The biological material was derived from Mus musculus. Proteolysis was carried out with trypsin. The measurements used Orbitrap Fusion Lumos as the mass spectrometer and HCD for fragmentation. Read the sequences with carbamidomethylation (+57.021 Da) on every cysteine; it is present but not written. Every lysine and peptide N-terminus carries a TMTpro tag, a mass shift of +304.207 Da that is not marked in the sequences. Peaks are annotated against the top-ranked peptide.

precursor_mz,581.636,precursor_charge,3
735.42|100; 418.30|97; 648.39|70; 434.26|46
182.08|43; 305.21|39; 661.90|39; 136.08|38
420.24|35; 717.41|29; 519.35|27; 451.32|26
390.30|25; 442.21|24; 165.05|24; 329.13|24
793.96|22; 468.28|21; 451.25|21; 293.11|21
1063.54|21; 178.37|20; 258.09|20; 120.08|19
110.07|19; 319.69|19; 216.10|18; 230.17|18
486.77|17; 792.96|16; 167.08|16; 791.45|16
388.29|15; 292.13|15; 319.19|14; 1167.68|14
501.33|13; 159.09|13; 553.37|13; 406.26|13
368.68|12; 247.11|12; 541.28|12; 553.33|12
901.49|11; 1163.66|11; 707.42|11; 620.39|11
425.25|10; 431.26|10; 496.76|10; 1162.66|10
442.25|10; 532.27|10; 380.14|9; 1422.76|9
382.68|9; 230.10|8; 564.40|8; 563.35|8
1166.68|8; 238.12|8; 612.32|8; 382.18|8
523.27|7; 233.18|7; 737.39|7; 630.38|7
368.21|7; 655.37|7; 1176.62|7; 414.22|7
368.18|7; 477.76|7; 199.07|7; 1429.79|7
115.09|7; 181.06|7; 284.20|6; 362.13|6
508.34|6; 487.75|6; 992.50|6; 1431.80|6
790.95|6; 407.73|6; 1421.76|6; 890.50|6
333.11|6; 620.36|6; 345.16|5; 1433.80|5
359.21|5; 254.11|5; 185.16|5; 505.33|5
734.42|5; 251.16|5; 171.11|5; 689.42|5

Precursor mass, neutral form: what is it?
M = (m/z − 1.00728) × 3 = 1741.886 Da.

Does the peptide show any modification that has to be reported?
No reportable modification.

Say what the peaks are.
182.08	y1 +Y
418.30	b1 +L
519.35	b2 +T
648.39	b3 +E
735.42	b4 +S
992.50	b6 +PC
1063.54	b7 +A
1176.62	b8 +L
292.13	y2-H2O
293.11	y2-NH3
380.14	y3-NH3
501.33	b2-H2O
630.38	b3-H2O
717.41	b4-H2O
390.30	a1
620.39	a3
707.42	a4
284.20	internal-ALV
329.13	internal-PCA
345.16	internal-CAL
442.21	internal-PCAL
541.28	internal-PCALV
612.32	internal-PCALVA
136.08	Y immonium
305.21	intact tag

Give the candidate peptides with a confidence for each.
LTESPCALVASQY
Certainty: 0.99
Other contenders: nothing close

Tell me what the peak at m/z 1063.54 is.
Ion: b7. m/z: 1063.54. Corresponds to the first 7 residues (LTESPCA), charge 1+.

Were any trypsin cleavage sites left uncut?
None.

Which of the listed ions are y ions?
y1.

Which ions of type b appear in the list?
b1, b2, b3, b4, b6, b7 and b8.